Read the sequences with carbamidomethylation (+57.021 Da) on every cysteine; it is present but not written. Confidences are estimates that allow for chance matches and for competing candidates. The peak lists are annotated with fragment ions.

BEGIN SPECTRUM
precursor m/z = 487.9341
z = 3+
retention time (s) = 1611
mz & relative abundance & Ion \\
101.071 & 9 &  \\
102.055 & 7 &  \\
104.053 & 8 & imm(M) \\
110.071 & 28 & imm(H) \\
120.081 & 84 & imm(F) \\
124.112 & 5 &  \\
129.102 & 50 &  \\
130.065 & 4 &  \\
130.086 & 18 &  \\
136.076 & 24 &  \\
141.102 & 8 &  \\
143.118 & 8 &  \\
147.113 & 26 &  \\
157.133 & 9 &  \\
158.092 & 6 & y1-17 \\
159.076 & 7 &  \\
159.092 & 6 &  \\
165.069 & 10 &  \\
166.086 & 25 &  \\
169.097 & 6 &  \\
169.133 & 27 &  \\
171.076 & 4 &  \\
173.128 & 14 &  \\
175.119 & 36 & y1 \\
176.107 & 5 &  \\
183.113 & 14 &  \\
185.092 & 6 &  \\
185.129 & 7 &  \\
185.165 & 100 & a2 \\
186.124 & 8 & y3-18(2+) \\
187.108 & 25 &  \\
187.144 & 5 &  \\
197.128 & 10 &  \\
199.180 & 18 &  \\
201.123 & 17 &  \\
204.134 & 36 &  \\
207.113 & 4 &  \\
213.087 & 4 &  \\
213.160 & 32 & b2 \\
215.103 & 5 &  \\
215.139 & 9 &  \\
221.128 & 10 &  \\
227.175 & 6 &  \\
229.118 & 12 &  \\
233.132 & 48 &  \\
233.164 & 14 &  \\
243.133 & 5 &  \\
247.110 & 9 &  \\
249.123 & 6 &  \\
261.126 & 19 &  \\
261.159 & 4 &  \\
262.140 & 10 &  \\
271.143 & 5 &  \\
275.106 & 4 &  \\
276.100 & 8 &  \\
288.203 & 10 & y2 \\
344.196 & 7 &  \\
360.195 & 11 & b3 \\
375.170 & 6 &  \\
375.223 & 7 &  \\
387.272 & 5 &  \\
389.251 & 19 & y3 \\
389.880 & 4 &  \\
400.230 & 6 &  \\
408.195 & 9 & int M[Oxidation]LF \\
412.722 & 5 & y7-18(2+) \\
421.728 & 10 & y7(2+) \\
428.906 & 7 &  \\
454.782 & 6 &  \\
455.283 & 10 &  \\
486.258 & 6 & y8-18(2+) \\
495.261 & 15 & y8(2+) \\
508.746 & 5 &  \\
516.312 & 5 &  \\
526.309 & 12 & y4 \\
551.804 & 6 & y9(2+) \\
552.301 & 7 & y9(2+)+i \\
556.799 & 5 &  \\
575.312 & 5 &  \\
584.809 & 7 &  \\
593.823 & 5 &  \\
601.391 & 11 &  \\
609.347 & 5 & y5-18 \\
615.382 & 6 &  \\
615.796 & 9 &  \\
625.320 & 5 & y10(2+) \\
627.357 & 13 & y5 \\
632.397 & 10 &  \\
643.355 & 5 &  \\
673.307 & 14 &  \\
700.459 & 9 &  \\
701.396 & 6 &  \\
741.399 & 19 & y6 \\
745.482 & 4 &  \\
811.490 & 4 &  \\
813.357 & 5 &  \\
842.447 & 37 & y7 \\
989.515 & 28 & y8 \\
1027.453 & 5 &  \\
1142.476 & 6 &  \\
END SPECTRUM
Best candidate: LVM[Oxidation]LFTNTHTIR
Match confidence: confident, 99%
Modifications: oxidation on M3 | Theoretical neutral mass: 1460.7810 Da | Protein: Lysine--tRNA ligase (lysS, B6EMX2) | Residues whose order the peaks leave open: L1-V2

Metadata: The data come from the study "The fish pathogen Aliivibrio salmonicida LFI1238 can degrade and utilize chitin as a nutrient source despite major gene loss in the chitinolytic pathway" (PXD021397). Sample source (organism): Aliivibrio salmonicida LFI1238. Sample conditions: strain: LFI1238; medium: minimal medium with 1% beta-chitin as sole carbon source; time: mid-exponential phase. The proteins underwent trypsin digestion. Data were collected with HCD fragmentation on Q Exactive.